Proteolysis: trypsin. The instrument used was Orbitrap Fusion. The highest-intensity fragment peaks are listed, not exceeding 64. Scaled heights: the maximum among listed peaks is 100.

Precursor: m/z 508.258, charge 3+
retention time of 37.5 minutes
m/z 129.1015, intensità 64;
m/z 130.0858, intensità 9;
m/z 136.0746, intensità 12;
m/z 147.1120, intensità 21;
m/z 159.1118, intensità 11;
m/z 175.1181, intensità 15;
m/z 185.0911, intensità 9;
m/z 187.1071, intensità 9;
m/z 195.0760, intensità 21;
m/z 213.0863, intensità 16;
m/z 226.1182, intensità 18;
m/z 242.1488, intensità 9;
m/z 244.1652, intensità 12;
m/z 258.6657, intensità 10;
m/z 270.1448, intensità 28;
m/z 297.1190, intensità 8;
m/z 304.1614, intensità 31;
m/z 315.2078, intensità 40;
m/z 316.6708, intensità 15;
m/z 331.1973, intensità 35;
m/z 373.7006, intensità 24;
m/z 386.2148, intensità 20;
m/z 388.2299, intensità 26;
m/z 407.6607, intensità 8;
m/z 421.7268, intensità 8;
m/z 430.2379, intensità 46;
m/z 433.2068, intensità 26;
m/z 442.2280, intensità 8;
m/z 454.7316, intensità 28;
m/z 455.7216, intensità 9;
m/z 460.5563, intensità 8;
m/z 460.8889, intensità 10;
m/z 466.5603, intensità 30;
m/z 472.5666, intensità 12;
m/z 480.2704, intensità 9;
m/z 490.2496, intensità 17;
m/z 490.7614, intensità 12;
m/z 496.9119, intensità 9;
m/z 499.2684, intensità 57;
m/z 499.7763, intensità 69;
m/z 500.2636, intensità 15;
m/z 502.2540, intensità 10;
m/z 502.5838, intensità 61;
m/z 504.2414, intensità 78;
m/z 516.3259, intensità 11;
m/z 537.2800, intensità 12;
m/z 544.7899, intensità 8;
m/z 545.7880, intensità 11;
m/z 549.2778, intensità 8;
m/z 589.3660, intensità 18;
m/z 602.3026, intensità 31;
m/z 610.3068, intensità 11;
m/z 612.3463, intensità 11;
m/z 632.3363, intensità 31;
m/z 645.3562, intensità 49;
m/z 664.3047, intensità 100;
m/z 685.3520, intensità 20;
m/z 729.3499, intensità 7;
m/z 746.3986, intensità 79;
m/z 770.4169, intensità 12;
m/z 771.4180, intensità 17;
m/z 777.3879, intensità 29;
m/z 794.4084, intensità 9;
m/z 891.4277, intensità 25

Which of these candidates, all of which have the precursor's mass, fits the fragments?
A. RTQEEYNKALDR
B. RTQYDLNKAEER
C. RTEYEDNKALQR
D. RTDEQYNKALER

RTQYDLNKAEER (B).

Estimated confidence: 0.99
Ion assignments:
| m/z | ion |
|---|---|
| 175.1181 | y1 +R |
| 304.1614 | y2 +E |
| 433.2068 | y3 +E |
| 504.2414 | y4 +A |
| 632.3363 | y5 +K |
| 316.6708 | y5^2+ |
| 430.2379 | y7^2+ +LN |
| 386.2148 | b3 +RTQ |
| 549.2778 | b4 +Y |
| 664.3047 | b5 +D |
| 777.3879 | b6 +L |
| 891.4277 | b7 +N |
| 545.7880 | b9^2+ +KA |
| 610.3068 | b10^2+ +E |
| 729.3499 | y6-NH3 |
| 502.2540 | precursor-H2O^3+ |
| 502.5838 | precursor-NH3^3+ |
| 136.0746 | imm(Y) |